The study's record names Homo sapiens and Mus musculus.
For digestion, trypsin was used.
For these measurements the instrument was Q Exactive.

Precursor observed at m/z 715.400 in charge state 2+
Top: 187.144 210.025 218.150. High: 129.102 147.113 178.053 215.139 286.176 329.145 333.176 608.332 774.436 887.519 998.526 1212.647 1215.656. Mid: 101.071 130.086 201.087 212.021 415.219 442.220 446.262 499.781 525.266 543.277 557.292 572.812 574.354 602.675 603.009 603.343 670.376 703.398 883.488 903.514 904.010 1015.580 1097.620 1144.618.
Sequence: TIAEQLAEKIN(deam)AK
Certainty: high, 99%
Not ruled out: none
Chemical formula: C62H108N16O22 | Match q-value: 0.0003 | Precursor neutral mass: 1428.785 Da
Peak annotations: 101.071: imm Q, 129.102: y1-H2O, 130.086: y1-NH3, 147.113: y1, 187.144: a2, 201.087: internal AE, 215.139: b2, 218.150: y2, 286.176: b3, 329.145: internal AEQ, 333.176: y3, 415.219: b4, 446.262: y4, 499.781: y9-NH3²⁺, 525.266: b5-H2O, 543.277: b5, 572.812: y10²⁺, 574.354: y5, 608.332: y11²⁺, 703.398: y6, 774.436: y7, 887.519: y8, 1015.580: y9, 1097.620: b10, 1144.618: y10, 1212.647: b11, 1215.656: y11